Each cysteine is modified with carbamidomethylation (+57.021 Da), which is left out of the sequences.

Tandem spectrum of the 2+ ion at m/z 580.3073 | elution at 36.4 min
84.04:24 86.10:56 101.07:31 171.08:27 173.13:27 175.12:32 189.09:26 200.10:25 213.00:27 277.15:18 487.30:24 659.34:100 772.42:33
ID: STAQIGDAVAAR, probability 90%
Mods: none
Theoretical neutral mass: 1158.5993 Da
Share of listed intensity explained: 84%
Ion assignments: y7 at 659.34, L/I immonium at 86.10, y8 at 772.42, y1 at 175.12, Q immonium at 101.07, b2-18 at 171.08, b2 at 189.09, AQ internal at 200.10, y5 at 487.30, Q-17 immonium at 84.04

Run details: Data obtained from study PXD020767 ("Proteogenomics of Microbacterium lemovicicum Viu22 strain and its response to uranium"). Material from Microbacterium sp. LEw-1055 was analysed. Sample conditions: strain: Viu22. Proteolytic enzyme: trypsin. Recorded on Q Exactive HF.